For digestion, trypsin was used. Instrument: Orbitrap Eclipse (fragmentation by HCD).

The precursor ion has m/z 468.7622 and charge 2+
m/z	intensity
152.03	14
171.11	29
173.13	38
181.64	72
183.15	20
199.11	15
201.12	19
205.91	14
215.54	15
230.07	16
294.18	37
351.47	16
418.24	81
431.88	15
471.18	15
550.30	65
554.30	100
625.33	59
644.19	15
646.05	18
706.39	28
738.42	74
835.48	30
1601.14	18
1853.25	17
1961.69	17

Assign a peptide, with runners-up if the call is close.
TPLAPYFK (99%)

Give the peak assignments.
171.11 -> a2; 199.11 -> b2; 294.18 -> y2; 418.24 -> y7^2; 554.30 -> y4; 625.33 -> y5; 738.42 -> y6; 835.48 -> y7

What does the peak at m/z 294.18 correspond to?
Peak m/z 294.18 -> y2: the last 2 residues (FK), charge 1+.

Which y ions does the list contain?
y2, y4, y5, y6 and y7.

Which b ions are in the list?
b2.

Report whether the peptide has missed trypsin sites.
No, none.